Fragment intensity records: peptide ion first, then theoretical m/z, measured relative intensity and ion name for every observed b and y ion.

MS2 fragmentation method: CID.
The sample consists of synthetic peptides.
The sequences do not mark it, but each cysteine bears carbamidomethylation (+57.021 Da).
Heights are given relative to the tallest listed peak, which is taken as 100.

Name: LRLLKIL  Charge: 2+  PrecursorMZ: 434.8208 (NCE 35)
132.102 1 y1
245.186 15 y2
270.192 2 b2
312.731 4 b5 2+
369.273 100 b6 2+
373.281 4 y3
378.279 17 y6 2+
383.277 1 b3
496.361 12 b4
599.449 1 y5
624.456 52 b5
737.540 8 b6
755.550 1 y6

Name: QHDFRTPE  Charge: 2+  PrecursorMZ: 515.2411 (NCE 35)
245.113 65 y2
264.614 2 b4 2+
266.125 30 b2
325.169 4 y5 2+
342.664 2 b5 2+
346.161 21 y3
381.152 14 b3
393.188 56 b6 2+
441.714 36 b7 2+
451.212 26 y7 2+
502.262 54 y4
528.220 9 b4
649.330 33 y5
684.321 5 b5
764.357 100 y6
785.369 16 b6
882.422 12 b7
901.416 10 y7

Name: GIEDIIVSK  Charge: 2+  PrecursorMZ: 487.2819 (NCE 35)
147.113 1 y1
171.113 25 b2
234.145 16 y2
300.155 5 b3
333.213 23 y3
402.229 13 y7 2+
415.182 5 b4
446.297 19 y4
458.771 17 y8 2+
528.266 15 b5
559.381 6 y5
641.350 15 b6
674.408 34 y6
740.419 15 b7
803.451 100 y7
827.451 4 b8

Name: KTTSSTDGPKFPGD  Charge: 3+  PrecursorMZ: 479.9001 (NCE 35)
191.066 7 y2
230.150 2 b2
288.119 63 y3
331.198 32 b3
359.182 29 y7 2+
361.172 10 b7 2+
389.682 27 b8 2+
416.695 13 y8 2+
418.230 5 b4
435.187 13 y4
438.209 10 b9 2+
467.219 19 y9 2+
502.256 10 b10 2+
505.262 6 b5
510.735 3 y10 2+
554.251 3 y11 2+
563.282 12 y5
575.791 90 b11 2+
604.775 4 y12 2+
606.309 10 b6
624.317 21 b12 2+
652.828 100 b13 2+
655.299 7 y13 2+
660.335 30 y6
717.357 9 y7
721.336 13 b7
778.358 9 b8
832.384 3 y8
1003.505 2 b10

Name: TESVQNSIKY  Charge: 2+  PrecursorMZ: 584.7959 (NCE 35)
182.081 10 y1
231.098 34 b2
310.176 36 y2
318.130 6 b3
417.198 4 b4
423.260 7 y3
469.751 5 y8 2+
494.259 10 b9 2+
510.292 10 y4
534.272 2 y9 2+
545.257 8 b5
624.335 20 y5
659.299 4 b6
746.332 4 b7
752.394 28 y6
851.462 12 y7
859.416 37 b8
938.494 100 y8
987.511 17 b9

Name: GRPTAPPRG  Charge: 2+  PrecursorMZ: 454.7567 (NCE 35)
214.130 35 b2
242.137 1 b5 2+
290.664 3 b6 2+
339.190 4 b7 2+
348.195 23 y7 2+
412.230 4 b4
417.241 30 b8 2+
426.246 34 y4
483.267 22 b5
497.283 12 y5
580.320 6 b6
598.331 4 y6
677.373 5 b7
695.383 100 y7

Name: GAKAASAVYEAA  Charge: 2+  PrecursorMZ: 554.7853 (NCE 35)
161.092 2 y2
257.161 1 b3
290.135 5 y3
328.198 3 b4
399.235 15 b5
410.222 5 b9 2+
453.198 37 y4
474.743 36 b10 2+
486.267 5 b6
490.756 2 y10 2+
510.261 100 b11 2+
526.275 5 y11 2+
623.304 3 y6
656.373 63 b8
710.336 8 y7
781.373 1 y8
819.436 19 b9
852.410 3 y9
948.479 30 b10
1019.516 1 b11

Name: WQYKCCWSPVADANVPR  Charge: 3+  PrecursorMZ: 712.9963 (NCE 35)
272.172 52 y2
278.664 2 y5 2+
315.145 14 b2
371.240 5 y3
371.696 3 y7 2+
383.671 2 b5 2+
421.230 2 y8 2+
463.686 5 b6 2+
469.756 90 y9 2+
478.208 10 b3
485.283 12 y4
513.272 24 y10 2+
556.320 25 y5
600.242 58 b8 2+
606.303 8 b4
648.768 16 b9 2+
671.347 42 y6
686.327 8 y12 2+
698.302 37 b10 2+
733.821 16 b11 2+
742.384 74 y7
766.334 4 b5
791.334 16 b12 2+
826.853 4 b13 2+
830.390 9 y14 2+
841.453 35 y8
883.874 2 b14 2+
911.922 57 y15 2+
926.365 10 b6
933.409 21 b15 2+
938.505 100 y9
975.951 5 y16 2+
981.935 8 b16 2+
1025.537 23 y10
1112.444 15 b7
1199.476 52 b8
1296.529 2 b9

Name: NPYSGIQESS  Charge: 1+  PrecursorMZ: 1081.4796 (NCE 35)
375.166 7 b3
450.183 7 y4
462.198 11 b4
519.220 2 b5
563.267 1 y5
620.289 6 y6
632.304 47 b6
707.321 33 y7
760.362 38 b7
870.384 79 y8
889.405 90 b8
967.437 87 y9
976.437 100 b9